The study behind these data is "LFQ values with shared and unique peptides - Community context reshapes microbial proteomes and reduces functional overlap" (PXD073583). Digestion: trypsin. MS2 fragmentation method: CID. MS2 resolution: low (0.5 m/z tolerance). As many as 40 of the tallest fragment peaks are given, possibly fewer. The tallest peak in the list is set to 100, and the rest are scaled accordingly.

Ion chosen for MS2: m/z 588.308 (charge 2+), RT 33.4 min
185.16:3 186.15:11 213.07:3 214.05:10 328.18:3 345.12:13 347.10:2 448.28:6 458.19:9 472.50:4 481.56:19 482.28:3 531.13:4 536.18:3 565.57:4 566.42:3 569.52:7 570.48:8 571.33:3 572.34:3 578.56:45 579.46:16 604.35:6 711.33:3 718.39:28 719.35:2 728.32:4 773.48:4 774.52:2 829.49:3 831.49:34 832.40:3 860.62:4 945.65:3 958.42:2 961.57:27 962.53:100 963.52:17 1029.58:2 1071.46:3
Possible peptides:
* NVMINGVTEAK - very strong
Modified residues: none | Molecular formula: C49H86N14O17S | Backbone bonds with an ion: 8 of 10 | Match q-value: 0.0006 | Source protein: Glucose-1-phosphate adenylyltransferase (glgC, A0A1M5XXM6) | Organism: Butyrivibrio fibrisolvens | Observed mass: 1174.601 Da
Interpreted peaks:
* 347.10 = y(3)
* 448.28 = y(4)
* 604.35 = y(6)
* 718.39 = y(7)
* 831.49 = y(8)
* 962.53 = y(9)
* 481.56 = y(9)^2
* 214.05 = b(2)
* 345.12 = b(3)
* 458.19 = b(4)
* 572.34 = b(5)
* 728.32 = b(7)
* 829.49 = b(8)
* 958.42 = b(9)
* 1029.58 = b(10)
* 328.18 = b(3)-NH3
* 711.33 = b(7)-NH3
* 186.15 = a(2)
* 719.35 = y(7) M+1
* 832.40 = y(8) M+1
* 963.52 = y(9) M+1